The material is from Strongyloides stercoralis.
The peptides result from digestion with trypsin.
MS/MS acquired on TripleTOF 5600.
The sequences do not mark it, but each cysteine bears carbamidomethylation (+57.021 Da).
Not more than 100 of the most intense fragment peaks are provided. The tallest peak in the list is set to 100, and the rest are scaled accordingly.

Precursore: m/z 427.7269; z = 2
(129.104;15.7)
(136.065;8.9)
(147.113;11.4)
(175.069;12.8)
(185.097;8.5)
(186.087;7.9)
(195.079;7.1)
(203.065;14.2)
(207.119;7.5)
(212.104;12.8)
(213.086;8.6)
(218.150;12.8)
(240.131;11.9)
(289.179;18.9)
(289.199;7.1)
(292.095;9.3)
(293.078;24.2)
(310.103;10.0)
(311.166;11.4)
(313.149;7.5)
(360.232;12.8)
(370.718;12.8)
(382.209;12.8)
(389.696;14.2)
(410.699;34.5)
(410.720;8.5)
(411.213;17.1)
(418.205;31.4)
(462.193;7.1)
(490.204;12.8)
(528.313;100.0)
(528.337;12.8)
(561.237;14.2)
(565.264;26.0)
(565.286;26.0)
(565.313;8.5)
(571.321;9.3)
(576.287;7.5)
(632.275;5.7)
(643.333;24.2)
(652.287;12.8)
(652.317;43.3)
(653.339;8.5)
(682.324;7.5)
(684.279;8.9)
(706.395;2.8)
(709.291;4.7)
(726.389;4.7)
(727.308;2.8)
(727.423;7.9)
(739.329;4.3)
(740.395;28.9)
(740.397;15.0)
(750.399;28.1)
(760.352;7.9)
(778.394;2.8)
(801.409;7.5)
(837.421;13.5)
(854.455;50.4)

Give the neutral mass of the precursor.
By the relation M = (m/z − 1.00728) × 2, M is 853.439 Da.

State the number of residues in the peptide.
A total of 9 residues.

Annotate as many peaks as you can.
147.113 y1; 218.150 y2; 528.313 y6; 643.333 y7; 740.395 y8; 212.104 b2; 129.104 y1-H2O; 195.079 b2-NH3; 310.103 b3-NH3; 382.209 internal-PAAAA

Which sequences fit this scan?
1. NPDPAAAAK [99%]

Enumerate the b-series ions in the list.
b2.

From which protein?
Myosin head (A0A0K0E2W2), residues 741 to 749.